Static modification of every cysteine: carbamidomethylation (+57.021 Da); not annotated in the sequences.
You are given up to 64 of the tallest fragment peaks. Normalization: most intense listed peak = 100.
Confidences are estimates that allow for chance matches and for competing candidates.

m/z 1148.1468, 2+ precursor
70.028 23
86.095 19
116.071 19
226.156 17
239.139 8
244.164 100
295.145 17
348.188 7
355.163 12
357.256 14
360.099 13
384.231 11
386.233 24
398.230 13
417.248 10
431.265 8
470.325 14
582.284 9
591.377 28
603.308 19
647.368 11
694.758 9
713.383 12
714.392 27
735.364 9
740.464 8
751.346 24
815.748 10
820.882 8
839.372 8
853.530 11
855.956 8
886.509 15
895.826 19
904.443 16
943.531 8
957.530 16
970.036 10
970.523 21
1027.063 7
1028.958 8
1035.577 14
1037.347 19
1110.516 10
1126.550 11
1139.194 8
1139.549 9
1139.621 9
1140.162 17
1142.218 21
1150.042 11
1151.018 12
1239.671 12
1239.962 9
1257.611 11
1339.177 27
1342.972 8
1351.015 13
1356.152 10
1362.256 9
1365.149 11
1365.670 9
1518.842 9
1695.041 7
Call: LIGFVDQLAVHFSQVGNLIPK
Reliability: fairly high, 90%
Molecular formula: C108H171N27O28; Protein match: Dynein axonemal intermediate chain 1 (DNAI1, A0A9L0SDC8); Position in protein: 87-107; Species: Equus caballus; Precursor neutral mass: 2294.279 Da
What each peak is: imm(L/I) (86.095), y2-H2O (226.156), y2 (244.164), y3 (357.256), int. IGFV (417.248), b4 (431.265), y4 (470.325), b13++ (714.392), y7 (740.464), b8 (886.509), b9 (957.530), b18++ (970.036), p-NH3++ (1139.621), y11 (1239.671)

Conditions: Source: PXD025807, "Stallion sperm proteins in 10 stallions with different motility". The sample was obtained from Equus caballus. Experimental condition: material: spermatozoa; method: reversed-phase UHPLC, positive ESI, Q-TOF, auto MS/MS, label-free. Proteolytic enzyme: trypsin. The method of fragmentation was CID.